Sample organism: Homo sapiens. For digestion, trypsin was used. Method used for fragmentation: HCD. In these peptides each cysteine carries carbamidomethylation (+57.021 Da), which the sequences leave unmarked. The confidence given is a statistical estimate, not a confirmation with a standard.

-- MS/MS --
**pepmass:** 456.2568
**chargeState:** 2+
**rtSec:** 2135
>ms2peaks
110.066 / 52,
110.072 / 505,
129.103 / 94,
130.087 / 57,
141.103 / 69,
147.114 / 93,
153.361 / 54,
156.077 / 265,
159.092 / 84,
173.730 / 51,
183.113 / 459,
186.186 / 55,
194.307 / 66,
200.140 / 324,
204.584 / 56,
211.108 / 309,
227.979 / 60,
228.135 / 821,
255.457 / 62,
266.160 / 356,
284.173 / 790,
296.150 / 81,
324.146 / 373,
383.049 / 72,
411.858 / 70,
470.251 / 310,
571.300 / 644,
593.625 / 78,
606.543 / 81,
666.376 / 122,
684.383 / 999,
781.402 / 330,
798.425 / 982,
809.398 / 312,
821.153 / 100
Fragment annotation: y1 +K = 147.114, y2 +H = 284.173, y3 +W = 470.251, y4 +T = 571.300, y5 +L = 684.383, y6 +N = 798.425, b2 +IN = 228.135, y1-H2O = 129.103, y1-NH3 = 130.087, y2-H2O = 266.160, y5-H2O = 666.376, y6-NH3 = 781.402, b2-NH3 = 211.108, a2 = 200.140, int WH-CO = 296.150, int WH = 324.146, imm(H) = 110.072, imm(W) = 159.092
Likeliest peptide: INLTWHK
Estimated confidence: 90%
Mods: none | Mass error: -3.8 ppm | Matched intensity: 79% | Bonds covered: 6 of 6 | Protein: Interleukin-1 receptor type 2 (IL1R2, P27930)